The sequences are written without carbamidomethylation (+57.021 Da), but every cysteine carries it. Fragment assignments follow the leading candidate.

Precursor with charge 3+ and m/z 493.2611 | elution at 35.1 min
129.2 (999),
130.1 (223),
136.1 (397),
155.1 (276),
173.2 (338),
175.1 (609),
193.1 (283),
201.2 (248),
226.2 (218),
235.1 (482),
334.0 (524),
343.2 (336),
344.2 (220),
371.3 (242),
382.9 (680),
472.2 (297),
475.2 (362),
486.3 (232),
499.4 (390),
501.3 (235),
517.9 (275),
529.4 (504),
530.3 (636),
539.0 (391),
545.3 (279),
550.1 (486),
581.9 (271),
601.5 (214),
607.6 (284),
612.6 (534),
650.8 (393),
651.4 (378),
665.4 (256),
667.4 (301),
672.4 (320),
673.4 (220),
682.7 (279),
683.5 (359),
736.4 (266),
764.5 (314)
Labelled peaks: 175.1 y1 | 550.1 y4 | 173.2 a2 | 682.7 y12^2+ | 517.9 y9^2+ | 581.9 y10^2+ | 736.4 y6 | 665.4 y5 | 201.2 b2 | 501.3 b5
First choice: LSDKGLKADLM(+15.99)DR [firm]
Modified residues: oxidation on M11
Mass error: +0.6 ppm
Share of listed intensity explained: 22%
Bond coverage: 9 of 12
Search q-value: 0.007
Protein's organism: Mus musculus
Measured neutral mass: 1476.761 Da

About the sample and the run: This sample is of Mus musculus origin. Digestion: trypsin. Fragment masses are of low resolution, good to about 0.5 m/z.